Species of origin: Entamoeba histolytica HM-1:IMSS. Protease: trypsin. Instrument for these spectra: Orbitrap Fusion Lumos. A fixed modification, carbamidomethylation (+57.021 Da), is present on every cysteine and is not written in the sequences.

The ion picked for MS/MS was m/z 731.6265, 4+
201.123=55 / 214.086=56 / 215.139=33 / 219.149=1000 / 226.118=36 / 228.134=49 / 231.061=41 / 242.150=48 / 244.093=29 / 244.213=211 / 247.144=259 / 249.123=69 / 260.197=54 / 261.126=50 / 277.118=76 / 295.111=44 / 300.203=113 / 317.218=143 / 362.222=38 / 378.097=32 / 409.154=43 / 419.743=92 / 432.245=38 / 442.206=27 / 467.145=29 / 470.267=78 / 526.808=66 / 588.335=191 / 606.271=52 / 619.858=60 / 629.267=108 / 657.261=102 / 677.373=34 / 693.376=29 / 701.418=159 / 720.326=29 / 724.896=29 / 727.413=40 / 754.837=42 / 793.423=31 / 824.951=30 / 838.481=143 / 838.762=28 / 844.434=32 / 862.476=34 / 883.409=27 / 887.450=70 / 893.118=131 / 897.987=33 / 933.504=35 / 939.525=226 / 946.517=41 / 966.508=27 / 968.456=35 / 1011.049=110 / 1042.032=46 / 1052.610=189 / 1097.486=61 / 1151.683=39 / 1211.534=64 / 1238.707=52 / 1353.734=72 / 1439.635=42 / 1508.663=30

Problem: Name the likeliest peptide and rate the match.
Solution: FVFEENHPTIENLDSVLTHIGVDGIK
Confidence in the match: 99%

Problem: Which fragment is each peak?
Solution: 260.197 is y2; 317.218 is y3; 432.245 is y4; 588.335 is y6; 701.418 is y7; 838.481 is y8; 419.743 is y8²⁺; 939.525 is y9; 470.267 is y9²⁺; 1052.610 is y10; 526.808 is y10²⁺; 1151.683 is y11; 1238.707 is y12; 619.858 is y12²⁺; 1353.734 is y13; 677.373 is y13²⁺; 1011.049 is y19²⁺; 893.118 is y24³⁺; 247.144 is b2; 720.326 is b12-H2O²⁺; 219.149 is a2; 215.139 is internal TI; 228.134 is internal NL; 244.093 is internal EN; 249.123 is internal FE-CO; 277.118 is internal FE

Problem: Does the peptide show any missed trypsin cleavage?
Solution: None.

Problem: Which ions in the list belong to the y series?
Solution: y2, y3, y4, y6, y7, y8, y9, y10, y11, y12, y13, y19 and y24.

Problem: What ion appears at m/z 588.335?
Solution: The peak at m/z 588.335 belongs to y6, i.e. the last 6 residues (GVDGIK), charge 1+.

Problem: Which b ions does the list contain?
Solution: b2.